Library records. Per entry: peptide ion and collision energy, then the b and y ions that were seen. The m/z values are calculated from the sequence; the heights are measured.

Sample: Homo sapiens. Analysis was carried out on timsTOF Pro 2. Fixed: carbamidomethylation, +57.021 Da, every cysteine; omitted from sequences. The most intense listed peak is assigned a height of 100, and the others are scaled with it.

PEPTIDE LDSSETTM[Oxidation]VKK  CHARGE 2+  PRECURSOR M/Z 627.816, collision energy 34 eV
316.150 93 b3
374.276 100 y3
622.359 86 y5
723.407 96 y6
852.450 76 y7
881.356 69 b8
939.482 67 y8
1026.514 47 y9
1141.541 83 y10

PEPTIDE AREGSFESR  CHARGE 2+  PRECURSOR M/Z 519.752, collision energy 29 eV
262.151 58 y2
391.194 93 y3
501.242 74 b5
538.262 56 y4
648.310 100 b6
777.353 85 b7
864.385 81 b8

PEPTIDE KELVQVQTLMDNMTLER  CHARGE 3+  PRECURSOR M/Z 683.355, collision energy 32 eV
470.297 39 b4
518.293 49 y4
598.356 29 b5
643.345 100 b11 2+
697.424 88 b6
763.377 38 y6
878.404 43 y7
926.531 38 b8
1009.444 43 y8
1039.615 66 b9
1122.528 18 y9
1170.655 47 b10
1223.576 27 y10
1285.682 48 b11